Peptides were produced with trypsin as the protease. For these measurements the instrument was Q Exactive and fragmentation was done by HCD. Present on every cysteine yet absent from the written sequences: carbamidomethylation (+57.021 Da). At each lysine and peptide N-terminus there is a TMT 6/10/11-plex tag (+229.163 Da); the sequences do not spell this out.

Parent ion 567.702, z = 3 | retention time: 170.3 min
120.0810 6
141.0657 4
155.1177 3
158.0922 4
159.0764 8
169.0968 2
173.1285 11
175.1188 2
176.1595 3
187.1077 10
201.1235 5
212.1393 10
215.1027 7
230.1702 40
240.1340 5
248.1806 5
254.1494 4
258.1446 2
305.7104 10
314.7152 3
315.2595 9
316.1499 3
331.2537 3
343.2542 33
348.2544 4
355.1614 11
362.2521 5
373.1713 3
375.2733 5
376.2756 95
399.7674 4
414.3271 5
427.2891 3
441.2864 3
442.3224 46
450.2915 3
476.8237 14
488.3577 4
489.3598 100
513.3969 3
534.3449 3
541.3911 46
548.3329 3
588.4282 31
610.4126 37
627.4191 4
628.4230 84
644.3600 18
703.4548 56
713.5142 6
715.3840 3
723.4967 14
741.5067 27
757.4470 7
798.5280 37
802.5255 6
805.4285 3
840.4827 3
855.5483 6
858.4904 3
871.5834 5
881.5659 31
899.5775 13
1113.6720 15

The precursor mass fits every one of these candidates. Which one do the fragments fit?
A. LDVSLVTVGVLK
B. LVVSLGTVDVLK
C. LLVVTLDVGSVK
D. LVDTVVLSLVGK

B (LVVSLGTVDVLK). b and y ions matched to peaks: 5 for A, 13 for B, 2 for C and 3 for D.

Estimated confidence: 0.99
Peak annotations: y2 489.3598, y1 376.2756, b4 628.4230, y4 703.4548, b2 442.3224, b3 541.3911, whole tag 230.1702, b4-H2O 610.4126, b6 798.5280, b1 343.2542, y3 588.4282, b7-H2O 881.5659, b5 741.5067, b9 1113.6720, b5-H2O 723.4967, b7 899.5775, internal SL-CO 173.1285, internal VS 187.1077, a1 315.2595, internal GT 159.0764, internal VD 215.1027, y5 802.5255, a5 713.5142, internal SL 201.1235, a7 871.5834, internal SLG-H2O 240.1340, a2 414.3271, internal GT-H2O 141.0657, internal TVD 316.1499, internal GTVD 373.1713, a3 513.3969, internal SLG 258.1446, internal VS-H2O 169.0968